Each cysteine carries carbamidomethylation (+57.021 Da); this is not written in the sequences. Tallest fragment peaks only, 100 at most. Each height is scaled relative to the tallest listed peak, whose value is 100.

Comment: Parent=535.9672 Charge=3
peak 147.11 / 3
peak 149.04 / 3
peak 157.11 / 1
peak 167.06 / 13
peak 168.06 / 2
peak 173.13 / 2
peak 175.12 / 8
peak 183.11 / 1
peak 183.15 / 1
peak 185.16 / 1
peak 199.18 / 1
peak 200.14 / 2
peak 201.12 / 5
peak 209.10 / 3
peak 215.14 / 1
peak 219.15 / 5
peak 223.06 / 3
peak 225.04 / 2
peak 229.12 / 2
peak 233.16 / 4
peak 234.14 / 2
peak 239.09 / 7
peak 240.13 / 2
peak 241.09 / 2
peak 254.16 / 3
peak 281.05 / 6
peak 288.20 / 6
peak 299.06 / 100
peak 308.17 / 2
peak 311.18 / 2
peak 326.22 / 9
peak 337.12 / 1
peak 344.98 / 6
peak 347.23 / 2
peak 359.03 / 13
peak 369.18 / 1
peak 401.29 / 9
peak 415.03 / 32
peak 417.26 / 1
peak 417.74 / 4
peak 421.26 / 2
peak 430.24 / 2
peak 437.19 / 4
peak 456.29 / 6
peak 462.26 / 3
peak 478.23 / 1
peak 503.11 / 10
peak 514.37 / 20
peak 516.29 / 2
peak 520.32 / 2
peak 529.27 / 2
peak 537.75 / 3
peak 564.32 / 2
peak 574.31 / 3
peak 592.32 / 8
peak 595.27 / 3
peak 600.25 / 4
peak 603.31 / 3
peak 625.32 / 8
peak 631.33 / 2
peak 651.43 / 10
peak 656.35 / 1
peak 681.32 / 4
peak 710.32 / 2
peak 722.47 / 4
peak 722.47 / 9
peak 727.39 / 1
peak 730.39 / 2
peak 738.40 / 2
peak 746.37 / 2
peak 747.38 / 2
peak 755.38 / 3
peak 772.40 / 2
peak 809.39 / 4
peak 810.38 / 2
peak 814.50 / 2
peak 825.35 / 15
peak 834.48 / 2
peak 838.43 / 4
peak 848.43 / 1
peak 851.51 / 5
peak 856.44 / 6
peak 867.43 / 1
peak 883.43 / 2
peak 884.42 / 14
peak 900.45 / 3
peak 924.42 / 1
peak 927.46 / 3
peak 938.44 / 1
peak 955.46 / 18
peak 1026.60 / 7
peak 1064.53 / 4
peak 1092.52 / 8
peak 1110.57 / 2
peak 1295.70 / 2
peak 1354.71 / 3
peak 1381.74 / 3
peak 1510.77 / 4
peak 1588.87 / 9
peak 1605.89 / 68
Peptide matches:
#1 RPGPPSYEAHLLLR: 0.99
PTMs: none; Molecular formula: C73H116N22O19; Error: +0.7 ppm; Backbone bonds with an ion: 10 of 13; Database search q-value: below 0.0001; From protein: Dendrin (DDN, O94850); Location: 197-210; Taxon: Homo sapiens; Measured neutral mass: 1604.880 Da
Interpreted peaks:
y1-H2O: 157.11
y1: 175.12
b2: 254.16
y2: 288.20
b3: 311.18
y5^2+: 326.22
y3: 401.29
y7-H2O^2+: 417.26
y7-NH3^2+: 417.74
b9^2+: 478.23
y4: 514.37
b10-H2O^2+: 537.75
a6: 564.32
b6-H2O: 574.31
b6: 592.32
b11^2+: 603.31
y5: 651.43
y6: 722.47
a7: 727.39
b7: 755.38
y7-NH3: 834.48
y7: 851.51
b8: 884.42
b9-NH3: 938.44
b9: 955.46
a10: 1064.53
b10: 1092.52
y11: 1295.70
precursor: 1605.89

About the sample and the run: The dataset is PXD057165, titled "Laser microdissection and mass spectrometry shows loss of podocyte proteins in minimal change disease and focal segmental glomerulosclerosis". The sample was obtained from Homo sapiens. FFPE kidney sections on PEN slides, deparaffinized; glomeruli laser-microdissected; proteins extracted by heating at 98°C in Tris/zwittergent, reduced with TCEP, alkylated with iodoacetamide, digested with trypsin/LysC; label-free LC-MS/MS on Q Exactive. Recorded for this sample: material: kidney glomeruli (laser-microdissected, FFPE biopsy); clinical group: membranous nephropathy. The enzyme used for digestion was trypsin. Recorded on Q Exactive.